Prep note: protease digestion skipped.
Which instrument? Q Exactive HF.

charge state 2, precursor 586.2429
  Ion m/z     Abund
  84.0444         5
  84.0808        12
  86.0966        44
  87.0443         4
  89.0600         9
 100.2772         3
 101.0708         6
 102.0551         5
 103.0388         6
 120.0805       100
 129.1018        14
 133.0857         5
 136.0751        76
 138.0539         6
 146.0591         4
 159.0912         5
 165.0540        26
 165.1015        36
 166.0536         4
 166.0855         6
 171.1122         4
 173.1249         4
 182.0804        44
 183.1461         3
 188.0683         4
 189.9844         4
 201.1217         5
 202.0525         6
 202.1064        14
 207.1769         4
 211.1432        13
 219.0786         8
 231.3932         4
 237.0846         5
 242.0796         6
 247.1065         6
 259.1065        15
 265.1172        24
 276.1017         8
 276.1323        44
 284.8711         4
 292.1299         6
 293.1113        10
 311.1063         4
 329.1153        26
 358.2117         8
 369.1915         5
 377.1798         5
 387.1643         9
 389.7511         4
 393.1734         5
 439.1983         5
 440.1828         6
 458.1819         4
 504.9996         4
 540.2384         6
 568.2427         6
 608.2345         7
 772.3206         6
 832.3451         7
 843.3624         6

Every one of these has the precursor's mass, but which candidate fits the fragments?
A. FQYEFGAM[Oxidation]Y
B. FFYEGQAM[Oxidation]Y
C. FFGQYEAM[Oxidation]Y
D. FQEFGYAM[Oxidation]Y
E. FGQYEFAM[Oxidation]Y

Answer: A (FQYEFGAM[Oxidation]Y). Matched b and y fragment ions: 7 for A, 4 for B, 4 for C, 5 for D and 4 for E.

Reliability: high
What each peak is: imm. E-H2O 84.0444; imm. Q 101.0708; imm. E 102.0551; imm. F 120.0805; imm. Y 136.0751; y1+ 182.0804; int. AM[Oxidation] 219.0786; b2-NH3+ 259.1065; y2-CH4SO+ 265.1172; int. GAM[Oxidation] 276.1017; b2+ 276.1323; int. QY 292.1299; int. YE 293.1113; y2-H2O+ 311.1063; y2+ 329.1153; y4-CH4SO+ 393.1734; b3+ 439.1983; int. YEF 440.1828; b4+ 568.2427; b6+ 772.3206; y7-CH4SO+ 832.3451; b7+ 843.3624